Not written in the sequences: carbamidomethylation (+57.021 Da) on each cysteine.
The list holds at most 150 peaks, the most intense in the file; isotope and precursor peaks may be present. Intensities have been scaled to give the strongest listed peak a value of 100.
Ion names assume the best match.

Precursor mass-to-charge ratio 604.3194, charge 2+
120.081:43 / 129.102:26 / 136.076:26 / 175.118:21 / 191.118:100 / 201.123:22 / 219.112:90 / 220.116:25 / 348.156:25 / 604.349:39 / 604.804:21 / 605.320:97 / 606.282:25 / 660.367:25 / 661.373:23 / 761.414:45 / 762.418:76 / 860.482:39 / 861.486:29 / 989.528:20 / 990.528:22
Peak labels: 175.118: y1 +R; 660.367: y6; 761.414: y7 +T; 860.482: y8 +V; 989.528: y9 +E; 219.112: b2 +AF; 348.156: b3 +E; 191.118: a2; 201.123: int VT; 120.081: imm. F; 220.116: b2 M+1; 861.486: y8 M+1; 990.528: y9 M+1
Possible peptides: {"AFEVTLSEGVR": 0.99}
Modified residues: none
Elemental formula: C53H86N14O18
Error: -0.2 ppm
Matched intensity: 60%
Backbone bonds with an ion: 5 of 10
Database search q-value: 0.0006

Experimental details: Metaproteomic analysis of biological traces recovered from historical garments to identify proteins from humans, microbes and other organisms. Thirteen textile samples were analysed. Digestion was done with trypsin. Recorded on Orbitrap Astral.